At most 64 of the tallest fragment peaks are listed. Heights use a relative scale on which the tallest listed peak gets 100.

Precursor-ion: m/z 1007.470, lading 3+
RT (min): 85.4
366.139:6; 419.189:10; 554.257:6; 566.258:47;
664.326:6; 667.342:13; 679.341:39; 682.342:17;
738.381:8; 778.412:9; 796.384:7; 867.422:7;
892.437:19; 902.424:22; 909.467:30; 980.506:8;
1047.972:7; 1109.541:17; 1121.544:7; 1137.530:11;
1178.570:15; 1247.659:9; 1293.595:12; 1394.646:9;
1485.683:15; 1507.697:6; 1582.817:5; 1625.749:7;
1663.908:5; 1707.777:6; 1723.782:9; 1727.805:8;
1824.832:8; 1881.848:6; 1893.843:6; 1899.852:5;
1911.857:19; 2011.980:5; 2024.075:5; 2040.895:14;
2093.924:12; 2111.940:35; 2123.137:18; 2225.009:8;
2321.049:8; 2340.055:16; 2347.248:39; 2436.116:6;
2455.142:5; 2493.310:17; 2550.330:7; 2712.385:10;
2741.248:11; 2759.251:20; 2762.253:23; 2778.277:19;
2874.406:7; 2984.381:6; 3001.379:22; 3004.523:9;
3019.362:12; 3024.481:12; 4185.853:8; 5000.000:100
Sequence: EIPDNINIAESTTNNTDGLDDVIFDER
Confidence: 99%
Not ruled out: none found
Mods: none
Molecular formula: C126H198N34O52
Calculated mass: 3019.3894 Da
Precursor neutral mass: 3019.388 Da
Annotated peaks:
366.139:6 ?; 419.189:10 y3; 554.257:6 int PDNIN; 566.258:47 y4;
664.326:6 b6-H2O; 667.342:13 int PDNINI; 679.341:39 y5; 682.342:17 b6;
738.381:8 ?; 778.412:9 y6; 796.384:7 b7; 867.422:7 ?;
892.437:19 b8-NH3; 902.424:22 ?; 909.467:30 b8; 980.506:8 b9;
1047.972:7 ?; 1109.541:17 b10; 1121.544:7 y9; 1137.530:11 ?;
1178.570:15 y10; 1247.659:9 ?; 1293.595:12 y11; 1394.646:9 y12;
1485.683:15 ?; 1507.697:6 ?; 1582.817:5 ?; 1625.749:7 ?;
1663.908:5 ?; 1707.777:6 ?; 1723.782:9 y15; 1727.805:8 b16;
1824.832:8 y16; 1881.848:6 b18-H2O; 1893.843:6 y17-H2O; 1899.852:5 b18;
1911.857:19 y17; 2011.980:5 ?; 2024.075:5 ?; 2040.895:14 y18;
2093.924:12 y19-H2O; 2111.940:35 y19; 2123.137:18 ?; 2225.009:8 y20;
2321.049:8 y21-H2O; 2340.055:16 ?; 2347.248:39 ?; 2436.116:6 ?;
2455.142:5 b23; 2493.310:17 ?; 2550.330:7 ?; 2712.385:10 ?;
2741.248:11 ?; 2759.251:20 ?; 2762.253:23 ?; 2778.277:19 y25;
2874.406:7 ?; 2984.381:6 ?; 3001.379:22 ?; 3004.523:9 ?;
3019.362:12 ?; 3024.481:12 ?; 4185.853:8 ?; 5000.000:100 ?

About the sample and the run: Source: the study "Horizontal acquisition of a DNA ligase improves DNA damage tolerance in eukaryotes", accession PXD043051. The sample comes from Adineta vaga. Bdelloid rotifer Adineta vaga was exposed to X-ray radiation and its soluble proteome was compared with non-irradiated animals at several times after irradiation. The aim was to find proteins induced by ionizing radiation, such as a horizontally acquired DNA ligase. The sample: material: whole animal soluble protein extract. Enzymatic digestion was performed using trypsin. Measured on timsTOF Pro.